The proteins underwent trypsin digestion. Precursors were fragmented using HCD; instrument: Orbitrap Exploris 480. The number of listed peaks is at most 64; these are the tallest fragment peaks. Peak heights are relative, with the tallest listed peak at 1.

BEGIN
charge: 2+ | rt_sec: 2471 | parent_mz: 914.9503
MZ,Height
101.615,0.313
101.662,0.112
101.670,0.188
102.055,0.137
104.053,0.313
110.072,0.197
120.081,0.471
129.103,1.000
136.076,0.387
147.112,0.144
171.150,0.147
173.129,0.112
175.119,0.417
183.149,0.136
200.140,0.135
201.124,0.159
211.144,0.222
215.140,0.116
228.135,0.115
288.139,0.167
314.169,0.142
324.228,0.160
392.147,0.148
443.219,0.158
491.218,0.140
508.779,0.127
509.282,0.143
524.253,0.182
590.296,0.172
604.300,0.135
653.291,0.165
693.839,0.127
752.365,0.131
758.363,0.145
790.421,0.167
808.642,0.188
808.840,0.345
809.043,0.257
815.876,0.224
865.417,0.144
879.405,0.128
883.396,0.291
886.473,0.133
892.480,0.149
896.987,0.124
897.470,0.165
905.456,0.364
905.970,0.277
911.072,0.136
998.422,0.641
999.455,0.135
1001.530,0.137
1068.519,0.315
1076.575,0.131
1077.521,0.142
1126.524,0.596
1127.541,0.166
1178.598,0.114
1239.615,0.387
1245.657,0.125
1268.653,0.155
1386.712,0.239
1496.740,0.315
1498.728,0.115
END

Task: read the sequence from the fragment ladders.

The precursor ion (m/z 914.9503, charge 2+) has a neutral mass of 1827.886 Da.

y ladder, read from the C-terminal end, beginning with water plus a proton (19.018):
y1 175.119: +156.101 = R
y 524.253: +349.134 = possibly W + Y
y 653.291: +129.038 = E
y 752.365: +99.074 = V
y 883.396: +131.031 = M
y 998.422: +115.026 = D
y 1126.524: +128.102 = K
y 1239.615: +113.091 = L/I
What is left from the last y ion to MH+: 589.28 = a gap, not read here

b series from the N-terminal end, starting value H+ (1.007):
b 314.169: +313.162 = a gap, not read here
b 443.219: +129.050 = E
b 1077.521: +634.302 = a gap, not read here

Joining the ladders at b 443.219 and y 1239.615: 147.07 = F

Result: [313.162 Da]EFLKDMVE[349.134 Da]R, incomplete where a mass is shown. Read L as L or I.

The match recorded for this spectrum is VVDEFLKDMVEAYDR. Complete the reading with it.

VVD accounts for the 313.162 gap (calc. 313.164).
AYD accounts for the 349.134 gap (calc. 349.127).
Whole peptide: calculated 1827.871 Da, measured 1827.886.

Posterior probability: 99%
Peak assignments: 175.119 = y1+ +R; 524.253 = y4+ +AYD; 653.291 = y5+ +E; 752.365 = y6+ +V; 883.396 = y7+ +M; 998.422 = y8+ +D; 1126.524 = y9+ +K; 1239.615 = y10+ +L; 693.839 = y11++ +F; 758.363 = y12++ +E; 815.876 = y13++ +D; 865.417 = y14++ +V; 314.169 = b3+ +VVD; 443.219 = b4+ +E; 1077.521 = b9+; 171.150 = a2+; 392.147 = internal DEF; 491.218 = internal VDEF; 102.055 = immonium E; 104.053 = immonium M; 120.081 = immonium F; 136.076 = immonium Y